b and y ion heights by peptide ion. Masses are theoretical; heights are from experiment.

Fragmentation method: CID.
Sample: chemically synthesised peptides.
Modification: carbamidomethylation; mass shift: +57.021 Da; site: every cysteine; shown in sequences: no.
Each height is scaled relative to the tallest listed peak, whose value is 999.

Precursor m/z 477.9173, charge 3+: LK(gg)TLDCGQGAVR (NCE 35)
BEGIN PEAKS
peak 902.44 I=40 = b7;
peak 862.38 I=10 = y8;
peak 845.42 I=60 = b6;
peak 747.36 I=20 = y7;
peak 685.39 I=150 = b5;
peak 659.83 I=90 = y11++;
peak 629.32 I=70 = b11++;
peak 587.33 I=200 = y6;
peak 579.78 I=90 = b10++;
peak 570.36 I=160 = b4;
peak 544.26 I=90 = b9++;
peak 538.76 I=130 = y10++;
peak 530.30 I=210 = y5;
peak 515.75 I=829 = b8++;
peak 488.24 I=30 = y9++;
peak 457.28 I=120 = b3;
peak 451.72 I=160 = b7++;
peak 431.70 I=110 = y8++;
peak 423.21 I=320 = b6++;
peak 402.25 I=999 = y4;
peak 374.18 I=200 = y7++;
peak 356.23 I=130 = b2;
peak 345.22 I=110 = y3;
peak 343.20 I=40 = b5++;
peak 294.17 I=30 = y6++;
peak 285.68 I=60 = b4++;
peak 274.19 I=100 = y2;
peak 265.66 I=50 = y5++;
peak 229.14 I=90 = b3++;
peak 201.63 I=80 = y4++;
peak 175.12 I=60 = y1
END PEAKS

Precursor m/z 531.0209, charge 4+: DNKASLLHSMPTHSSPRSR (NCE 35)
BEGIN PEAKS
peak 746.88 I=27 = y13++;
peak 742.41 I=81 = b7;
peak 690.33 I=135 = y12++;
peak 689.37 I=27 = y6;
peak 669.35 I=27 = y18+++;
peak 649.65 I=40 = b18+++;
peak 631.34 I=580 = y17+++;
peak 629.33 I=54 = b6;
peak 621.80 I=621 = y11++;
peak 620.64 I=40 = b17+++;
peak 602.34 I=67 = y5;
peak 597.80 I=54 = b11++;
peak 588.64 I=999 = y16+++;
peak 578.29 I=149 = y10++;
peak 568.61 I=13 = b16+++;
peak 564.96 I=270 = y15+++;
peak 549.27 I=54 = b10++;
peak 536.26 I=40 = b15+++;
peak 516.24 I=81 = b5;
peak 515.30 I=81 = y4;
peak 512.77 I=338 = y9++;
peak 507.25 I=54 = b14+++;
peak 498.25 I=621 = y13+++;
peak 483.75 I=95 = b9++;
peak 478.24 I=27 = b13+++;
peak 464.24 I=27 = y8++;
peak 460.56 I=391 = y12+++;
peak 440.24 I=108 = b8++;
peak 429.21 I=27 = b4;
peak 418.25 I=13 = y3;
peak 413.72 I=27 = y7++;
peak 385.86 I=13 = y10+++;
peak 358.17 I=13 = b3;
peak 342.18 I=27 = y9+++;
peak 322.84 I=54 = b9+++;
peak 230.08 I=27 = b2;
peak 209.63 I=13 = y3++;
peak 175.12 I=13 = y1
END PEAKS

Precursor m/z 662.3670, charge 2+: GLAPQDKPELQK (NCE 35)
BEGIN PEAKS
peak 1177.62 I=60 = b11;
peak 1082.58 I=140 = y9;
peak 1049.56 I=50 = b10;
peak 985.53 I=10 = y8;
peak 936.48 I=70 = b9;
peak 857.47 I=60 = y7;
peak 742.45 I=240 = y6;
peak 710.38 I=10 = b7;
peak 633.86 I=20 = y11++;
peak 614.35 I=130 = y5;
peak 589.31 I=10 = b11++;
peak 582.29 I=80 = b6;
peak 577.31 I=310 = y10++;
peak 541.80 I=999 = y9++;
peak 525.28 I=10 = b10++;
peak 493.27 I=20 = y8++;
peak 468.74 I=90 = b9++;
peak 388.26 I=40 = y3;
peak 275.17 I=20 = y2;
peak 242.15 I=20 = b3
END PEAKS

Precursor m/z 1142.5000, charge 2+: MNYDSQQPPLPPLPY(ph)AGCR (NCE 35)
BEGIN PEAKS
peak 1892.83 I=10 = b16;
peak 1760.82 I=10 = y15;
peak 1481.71 I=140 = b13;
peak 1417.67 I=450 = y12;
peak 1320.62 I=30 = y11;
peak 1223.56 I=20 = y10;
peak 1174.52 I=380 = b10;
peak 1110.48 I=999 = y9;
peak 1076.98 I=10 = y18++;
peak 1061.44 I=20 = b9;
peak 1019.96 I=20 = y17++;
peak 1013.43 I=40 = y8;
peak 964.38 I=20 = b8;
peak 916.37 I=50 = y7;
peak 880.91 I=20 = y15++;
peak 867.33 I=150 = b7;
peak 803.29 I=200 = y6;
peak 739.27 I=20 = b6
END PEAKS

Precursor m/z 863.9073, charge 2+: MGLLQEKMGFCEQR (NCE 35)
BEGIN PEAKS
peak 1552.70 I=50 = b13;
peak 1425.66 I=100 = y11;
peak 1424.64 I=120 = b12;
peak 1312.58 I=310 = y10;
peak 1295.59 I=140 = b11;
peak 1184.52 I=509 = y9;
peak 1135.56 I=110 = b10;
peak 1055.48 I=629 = y8;
peak 988.50 I=60 = b9;
peak 931.47 I=290 = b8;
peak 927.38 I=959 = y7;
peak 800.43 I=150 = b7;
peak 798.39 I=120 = y13++;
peak 796.34 I=999 = y6;
peak 769.88 I=130 = y12++;
peak 739.32 I=170 = y5;
peak 713.33 I=270 = y11++;
peak 672.34 I=130 = b6;
peak 656.79 I=80 = y10++;
peak 648.30 I=30 = b11++;
peak 592.25 I=210 = y4;
peak 543.30 I=70 = b5;
peak 528.24 I=20 = y8++;
peak 432.22 I=50 = y3;
peak 415.24 I=50 = b4;
peak 303.18 I=130 = y2;
peak 302.15 I=120 = b3
END PEAKS

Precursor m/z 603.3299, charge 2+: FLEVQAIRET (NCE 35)
BEGIN PEAKS
peak 1086.59 I=86 = b9;
peak 957.55 I=371 = b8;
peak 945.50 I=428 = y8;
peak 816.46 I=342 = y7;
peak 801.45 I=457 = b7;
peak 717.39 I=628 = y6;
peak 688.37 I=228 = b6;
peak 617.33 I=114 = b5;
peak 589.33 I=571 = y5;
peak 543.80 I=828 = b9++;
peak 529.80 I=143 = y9++;
peak 518.29 I=571 = y4;
peak 489.27 I=314 = b4;
peak 479.28 I=228 = b8++;
peak 473.25 I=86 = y8++;
peak 405.21 I=999 = y3;
peak 390.20 I=371 = b3;
peak 261.16 I=285 = b2;
peak 249.11 I=57 = y2
END PEAKS

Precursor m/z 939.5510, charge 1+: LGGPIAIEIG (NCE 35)
BEGIN PEAKS
peak 864.52 I=999 = b9;
peak 826.47 I=10 = y9;
peak 769.45 I=50 = y8;
peak 751.43 I=480 = b8;
peak 712.42 I=30 = y7;
peak 622.39 I=290 = b7;
peak 509.31 I=160 = b6;
peak 438.27 I=30 = b5
END PEAKS

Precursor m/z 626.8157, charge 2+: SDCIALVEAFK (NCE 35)
BEGIN PEAKS
peak 1106.52 I=120 = b10;
peak 1050.57 I=120 = y9;
peak 959.45 I=80 = b9;
peak 890.53 I=300 = y8;
peak 888.41 I=120 = b8;
peak 777.45 I=999 = y7;
peak 759.37 I=400 = b7;
peak 706.41 I=380 = y6;
peak 660.30 I=220 = b6;
peak 593.33 I=500 = y5;
peak 583.30 I=170 = y10++;
peak 547.22 I=250 = b5;
peak 525.79 I=749 = y9++;
peak 494.26 I=539 = y4;
peak 476.18 I=270 = b4;
peak 445.77 I=30 = y8++;
peak 389.23 I=10 = y7++;
peak 365.22 I=130 = y3;
peak 363.10 I=220 = b3;
peak 353.71 I=40 = y6++;
peak 297.17 I=20 = y5++;
peak 294.18 I=60 = y2;
peak 203.07 I=40 = b2
END PEAKS

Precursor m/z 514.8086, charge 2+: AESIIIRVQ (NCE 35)
BEGIN PEAKS
peak 882.54 I=340 = b8;
peak 828.53 I=410 = y7;
peak 783.47 I=350 = b7;
peak 741.50 I=150 = y6;
peak 628.41 I=999 = y5;
peak 627.37 I=220 = b6;
peak 479.29 I=120 = y8++;
peak 441.77 I=140 = b8++;
peak 414.77 I=220 = y7++;
peak 402.25 I=609 = y3;
peak 401.20 I=290 = b4;
peak 392.24 I=40 = b7++;
peak 371.25 I=30 = y6++;
peak 314.71 I=70 = y5++;
peak 288.12 I=200 = b3;
peak 258.17 I=20 = y4++;
peak 246.14 I=180 = y2;
peak 201.09 I=230 = b2;
peak 147.08 I=60 = y1
END PEAKS

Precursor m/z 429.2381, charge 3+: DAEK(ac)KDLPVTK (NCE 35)
BEGIN PEAKS
peak 842.43 I=80 = b7;
peak 729.34 I=150 = b6;
peak 672.39 I=50 = y6;
peak 585.84 I=40 = y10++;
peak 570.30 I=20 = b10++;
peak 557.37 I=50 = y5;
peak 550.32 I=999 = y9++;
peak 519.78 I=20 = b9++;
peak 486.22 I=100 = b4;
peak 470.24 I=20 = b8++;
peak 444.28 I=689 = y4;
peak 421.72 I=410 = b7++;
peak 365.17 I=130 = b6++;
peak 347.23 I=40 = y3;
peak 316.11 I=30 = b3;
peak 307.66 I=40 = b5++;
peak 279.19 I=20 = y5++;
peak 248.16 I=40 = y2;
peak 222.64 I=240 = y4++;
peak 187.07 I=130 = b2;
peak 147.11 I=10 = y1
END PEAKS

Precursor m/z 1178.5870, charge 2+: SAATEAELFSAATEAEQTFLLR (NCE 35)
BEGIN PEAKS
peak 1955.89 I=54 = b19;
peak 1896.97 I=54 = y17;
peak 1825.93 I=65 = y16;
peak 1808.82 I=65 = b18;
peak 1707.77 I=109 = b17;
peak 1696.89 I=185 = y15;
peak 1583.81 I=673 = y14;
peak 1579.71 I=76 = b16;
peak 1450.67 I=109 = b15;
peak 1436.74 I=923 = y13;
peak 1379.63 I=174 = b14;
peak 1349.71 I=999 = y12;
peak 1278.67 I=988 = y11;
peak 1250.59 I=109 = b13;
peak 1207.63 I=803 = y10;
peak 1149.54 I=423 = b12;
peak 1135.07 I=98 = y21++;
peak 1106.58 I=358 = y9;
peak 1099.55 I=76 = y20++;
peak 1078.51 I=271 = b11;
peak 1064.03 I=54 = y19++;
peak 1013.51 I=130 = y18++;
peak 1007.47 I=348 = b10;
peak 977.54 I=662 = y8;
peak 948.99 I=22 = y17++;
peak 920.44 I=293 = b9;
peak 913.47 I=76 = y16++;
peak 906.50 I=293 = y7;
peak 848.95 I=54 = y15++;
peak 792.41 I=22 = y14++;
peak 777.46 I=239 = y6;
peak 773.37 I=174 = b8;
peak 718.87 I=22 = y13++;
peak 675.36 I=22 = y12++;
peak 660.28 I=76 = b7;
peak 649.40 I=174 = y5;
peak 548.36 I=109 = y4;
peak 531.24 I=43 = b6;
peak 460.20 I=11 = b5;
peak 401.29 I=87 = y3
END PEAKS

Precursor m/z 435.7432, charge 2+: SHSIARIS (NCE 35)
BEGIN PEAKS
peak 652.35 I=10 = b6;
peak 646.39 I=999 = y6;
peak 559.36 I=300 = y5;
peak 446.27 I=120 = y4;
peak 425.21 I=50 = b4;
peak 392.23 I=130 = y7++;
peak 383.22 I=280 = b7++;
peak 375.24 I=30 = y3;
peak 326.68 I=60 = b6++;
peak 312.13 I=110 = b3;
peak 225.10 I=719 = b2
END PEAKS